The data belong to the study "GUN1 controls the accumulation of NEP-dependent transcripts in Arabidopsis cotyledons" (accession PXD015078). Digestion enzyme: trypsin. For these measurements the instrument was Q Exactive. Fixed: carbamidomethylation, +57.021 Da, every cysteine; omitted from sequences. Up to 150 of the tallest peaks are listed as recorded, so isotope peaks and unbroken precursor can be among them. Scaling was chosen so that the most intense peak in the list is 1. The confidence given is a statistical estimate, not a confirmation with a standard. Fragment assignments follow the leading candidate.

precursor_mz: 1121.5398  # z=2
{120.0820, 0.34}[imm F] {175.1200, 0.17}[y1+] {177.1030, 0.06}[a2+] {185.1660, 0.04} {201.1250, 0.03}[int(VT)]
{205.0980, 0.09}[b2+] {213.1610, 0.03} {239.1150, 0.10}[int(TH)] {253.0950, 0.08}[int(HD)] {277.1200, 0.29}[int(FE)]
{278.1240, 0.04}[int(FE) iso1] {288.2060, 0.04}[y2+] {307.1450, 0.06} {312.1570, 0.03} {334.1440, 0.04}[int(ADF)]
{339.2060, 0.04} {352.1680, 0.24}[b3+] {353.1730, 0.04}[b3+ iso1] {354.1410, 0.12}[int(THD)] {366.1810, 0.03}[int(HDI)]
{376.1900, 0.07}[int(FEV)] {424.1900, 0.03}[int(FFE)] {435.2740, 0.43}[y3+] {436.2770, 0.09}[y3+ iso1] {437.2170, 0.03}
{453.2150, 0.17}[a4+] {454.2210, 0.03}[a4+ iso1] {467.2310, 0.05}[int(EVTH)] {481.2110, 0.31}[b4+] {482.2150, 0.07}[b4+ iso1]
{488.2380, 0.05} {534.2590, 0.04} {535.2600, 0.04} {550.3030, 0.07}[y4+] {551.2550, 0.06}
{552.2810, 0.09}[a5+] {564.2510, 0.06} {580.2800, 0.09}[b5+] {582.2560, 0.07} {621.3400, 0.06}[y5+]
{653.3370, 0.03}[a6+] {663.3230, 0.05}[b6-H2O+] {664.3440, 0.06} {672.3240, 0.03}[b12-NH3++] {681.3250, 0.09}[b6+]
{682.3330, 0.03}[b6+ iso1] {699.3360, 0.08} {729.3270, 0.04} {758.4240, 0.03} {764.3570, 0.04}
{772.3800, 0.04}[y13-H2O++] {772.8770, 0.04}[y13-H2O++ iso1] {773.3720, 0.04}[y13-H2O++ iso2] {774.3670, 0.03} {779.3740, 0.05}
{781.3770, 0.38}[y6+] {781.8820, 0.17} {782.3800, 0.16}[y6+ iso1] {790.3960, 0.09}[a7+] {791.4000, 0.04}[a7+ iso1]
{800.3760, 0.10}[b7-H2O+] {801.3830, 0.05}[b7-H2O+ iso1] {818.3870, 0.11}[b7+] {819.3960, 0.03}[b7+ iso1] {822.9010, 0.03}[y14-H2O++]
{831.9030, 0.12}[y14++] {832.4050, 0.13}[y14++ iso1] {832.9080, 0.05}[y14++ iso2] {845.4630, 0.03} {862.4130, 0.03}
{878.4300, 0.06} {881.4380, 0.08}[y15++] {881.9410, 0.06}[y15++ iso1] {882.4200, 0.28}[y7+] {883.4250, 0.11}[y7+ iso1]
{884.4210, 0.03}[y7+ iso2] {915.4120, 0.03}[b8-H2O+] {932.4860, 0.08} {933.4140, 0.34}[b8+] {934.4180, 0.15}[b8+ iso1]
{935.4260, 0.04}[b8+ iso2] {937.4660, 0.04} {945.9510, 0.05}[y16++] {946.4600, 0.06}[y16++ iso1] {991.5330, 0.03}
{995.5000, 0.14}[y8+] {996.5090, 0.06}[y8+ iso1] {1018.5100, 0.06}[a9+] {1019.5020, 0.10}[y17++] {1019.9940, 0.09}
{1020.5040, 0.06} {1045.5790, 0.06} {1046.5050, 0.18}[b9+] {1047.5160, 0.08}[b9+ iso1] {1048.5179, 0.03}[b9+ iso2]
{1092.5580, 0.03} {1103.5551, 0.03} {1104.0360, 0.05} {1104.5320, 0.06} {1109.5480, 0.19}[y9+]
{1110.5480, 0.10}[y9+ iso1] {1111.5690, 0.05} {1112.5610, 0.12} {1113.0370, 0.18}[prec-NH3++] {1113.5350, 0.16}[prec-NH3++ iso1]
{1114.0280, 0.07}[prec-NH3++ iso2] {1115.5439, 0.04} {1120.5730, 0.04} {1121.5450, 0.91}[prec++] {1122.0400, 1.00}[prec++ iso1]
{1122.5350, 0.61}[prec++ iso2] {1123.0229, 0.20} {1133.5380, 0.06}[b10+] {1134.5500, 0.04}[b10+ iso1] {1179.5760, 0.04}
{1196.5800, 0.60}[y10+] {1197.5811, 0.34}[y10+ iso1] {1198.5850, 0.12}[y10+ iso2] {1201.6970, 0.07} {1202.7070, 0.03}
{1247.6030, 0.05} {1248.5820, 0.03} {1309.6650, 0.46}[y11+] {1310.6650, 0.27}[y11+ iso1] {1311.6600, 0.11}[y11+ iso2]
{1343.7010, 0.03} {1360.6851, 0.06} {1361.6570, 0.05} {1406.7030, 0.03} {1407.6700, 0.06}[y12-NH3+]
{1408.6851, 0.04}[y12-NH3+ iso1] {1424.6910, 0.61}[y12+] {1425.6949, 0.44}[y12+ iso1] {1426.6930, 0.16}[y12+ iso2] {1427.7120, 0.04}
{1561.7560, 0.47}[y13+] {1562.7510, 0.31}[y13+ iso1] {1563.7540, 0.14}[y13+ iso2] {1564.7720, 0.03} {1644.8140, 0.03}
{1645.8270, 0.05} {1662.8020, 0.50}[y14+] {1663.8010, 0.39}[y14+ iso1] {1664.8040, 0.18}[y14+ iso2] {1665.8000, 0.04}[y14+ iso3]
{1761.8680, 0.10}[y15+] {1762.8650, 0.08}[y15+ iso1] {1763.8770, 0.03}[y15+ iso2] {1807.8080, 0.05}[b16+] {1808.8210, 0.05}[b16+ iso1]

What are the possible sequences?
GFFEVTHDISNLTCADFLR, 0.99

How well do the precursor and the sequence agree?
The calculated m/z is 1121.5335, so the error is +5.6 ppm.

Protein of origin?
Catalase-2 (CAT2, P25819), residues 73 to 91; number of other genes with the same peptide: 7.